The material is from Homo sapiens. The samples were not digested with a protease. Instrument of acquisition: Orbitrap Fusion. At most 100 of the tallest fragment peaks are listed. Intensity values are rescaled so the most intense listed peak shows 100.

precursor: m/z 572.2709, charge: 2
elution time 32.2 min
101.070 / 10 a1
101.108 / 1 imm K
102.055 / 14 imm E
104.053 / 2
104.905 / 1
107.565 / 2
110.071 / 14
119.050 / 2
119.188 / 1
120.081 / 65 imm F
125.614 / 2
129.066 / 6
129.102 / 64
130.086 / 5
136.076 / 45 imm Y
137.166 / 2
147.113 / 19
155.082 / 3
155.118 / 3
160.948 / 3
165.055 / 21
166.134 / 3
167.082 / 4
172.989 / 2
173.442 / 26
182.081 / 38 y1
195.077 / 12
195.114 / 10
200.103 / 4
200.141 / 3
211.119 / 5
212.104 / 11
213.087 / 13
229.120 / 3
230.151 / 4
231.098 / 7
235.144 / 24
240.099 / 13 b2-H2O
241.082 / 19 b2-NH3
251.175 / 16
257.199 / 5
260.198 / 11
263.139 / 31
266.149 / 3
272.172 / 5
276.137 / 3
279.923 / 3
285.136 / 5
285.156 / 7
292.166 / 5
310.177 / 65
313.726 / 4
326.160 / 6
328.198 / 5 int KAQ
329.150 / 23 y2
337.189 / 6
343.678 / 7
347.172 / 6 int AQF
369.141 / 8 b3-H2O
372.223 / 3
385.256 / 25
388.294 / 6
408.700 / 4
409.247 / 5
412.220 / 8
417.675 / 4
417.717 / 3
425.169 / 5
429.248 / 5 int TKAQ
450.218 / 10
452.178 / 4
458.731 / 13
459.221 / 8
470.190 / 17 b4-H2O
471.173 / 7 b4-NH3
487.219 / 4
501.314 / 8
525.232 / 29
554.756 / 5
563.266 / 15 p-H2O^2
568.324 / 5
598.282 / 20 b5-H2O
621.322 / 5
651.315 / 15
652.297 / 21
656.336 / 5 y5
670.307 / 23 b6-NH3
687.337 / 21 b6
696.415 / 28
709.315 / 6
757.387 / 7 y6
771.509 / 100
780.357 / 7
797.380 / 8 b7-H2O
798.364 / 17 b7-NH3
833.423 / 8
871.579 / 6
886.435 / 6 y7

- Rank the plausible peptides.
    QEETKAQFY, probability 99%

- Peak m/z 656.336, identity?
  What appears at m/z 656.336 is y5, namely the last 5 residues (KAQFY), charge 1+.

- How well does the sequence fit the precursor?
  +2.5 ppm, based on a calculated m/z of 572.2695.